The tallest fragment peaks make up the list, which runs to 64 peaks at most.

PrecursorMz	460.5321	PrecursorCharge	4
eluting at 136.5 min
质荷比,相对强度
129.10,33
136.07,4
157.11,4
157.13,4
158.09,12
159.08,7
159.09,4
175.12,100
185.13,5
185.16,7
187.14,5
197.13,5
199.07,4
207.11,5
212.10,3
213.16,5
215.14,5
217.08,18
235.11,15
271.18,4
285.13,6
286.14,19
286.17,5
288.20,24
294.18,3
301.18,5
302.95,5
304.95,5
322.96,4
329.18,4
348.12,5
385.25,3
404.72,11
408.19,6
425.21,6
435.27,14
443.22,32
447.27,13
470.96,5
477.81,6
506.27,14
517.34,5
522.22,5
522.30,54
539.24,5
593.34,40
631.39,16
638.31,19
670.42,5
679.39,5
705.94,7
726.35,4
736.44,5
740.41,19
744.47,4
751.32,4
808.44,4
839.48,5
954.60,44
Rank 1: ESVIASGLKPLLNTLKR
Estimated confidence: 98%
Error: +0.2 ppm | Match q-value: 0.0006 | From protein: Intracellular protein transport protein USO1 (USO1, P25386)
Peak identities:
m/z 157.11: y1-H2O
m/z 158.09: y1-NH3
m/z 175.12: y1
m/z 199.07: b2-H2O
m/z 217.08: b2
m/z 329.18: int(LNT)
m/z 470.96: y13(3+)
m/z 477.81: y8(2+)
m/z 517.34: y4
m/z 631.39: y5
m/z 670.42: y12(2+)
m/z 705.94: y13(2+)
m/z 744.47: y6
m/z 954.60: y8

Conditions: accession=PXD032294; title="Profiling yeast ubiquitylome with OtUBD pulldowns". The specimen is from Saccharomyces cerevisiae. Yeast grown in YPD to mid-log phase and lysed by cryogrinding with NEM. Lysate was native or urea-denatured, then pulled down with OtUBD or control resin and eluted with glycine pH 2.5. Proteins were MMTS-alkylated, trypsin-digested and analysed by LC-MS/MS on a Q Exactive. Experimental condition: material: whole cell lysate, affinity pulldown eluate; medium: YPD; time: mid-exponential phase. Proteolysis: trypsin. These spectra were measured on Q Exactive.